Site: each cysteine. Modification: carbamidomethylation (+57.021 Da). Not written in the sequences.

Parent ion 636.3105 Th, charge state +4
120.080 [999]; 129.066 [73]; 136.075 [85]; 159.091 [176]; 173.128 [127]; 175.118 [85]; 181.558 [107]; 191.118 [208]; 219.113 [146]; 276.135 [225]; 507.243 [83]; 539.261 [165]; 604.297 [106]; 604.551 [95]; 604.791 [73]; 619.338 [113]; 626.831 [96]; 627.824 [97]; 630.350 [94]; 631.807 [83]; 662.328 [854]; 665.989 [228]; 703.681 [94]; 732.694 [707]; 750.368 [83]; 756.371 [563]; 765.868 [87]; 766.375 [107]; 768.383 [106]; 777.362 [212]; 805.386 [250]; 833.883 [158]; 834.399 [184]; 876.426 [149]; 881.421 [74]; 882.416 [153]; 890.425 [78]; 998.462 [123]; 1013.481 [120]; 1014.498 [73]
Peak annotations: 175.118 = y1, 662.328 = y5, 777.362 = y6, 876.426 = y7, 1013.481 = y8, 507.243 = y8 2+, 627.824 = y10 2+, 833.883 = y13 2+, 890.425 = y14 2+, 998.462 = y16 2+, 665.989 = y16 3+, 703.681 = y17 3+, 732.694 = y18 3+, 756.371 = y19 3+, 805.386 = y20 3+, 604.297 = y20 4+, 129.066 = b2, 276.135 = b3, 881.421 = y14-H2O 2+, 631.807 = precursor-H2O 4+, 191.118 = int AF-CO, 219.113 = int AF, 120.080 = F immonium, 604.551 = y20 4+ M+1
Suggested sequence: GAFASLSELHCDKLHVDPENFR
Confidence: 99%
Monoisotopic mass: 2541.2071 Da
Intensity explained: 76%
Bonds covered: 13 of 21
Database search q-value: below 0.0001
Neutral mass: 2541.213 Da

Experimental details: The sample was obtained from Homo sapiens. Protein digestion was performed with trypsin. Which instrument and fragmentation? Orbitrap Eclipse and HCD.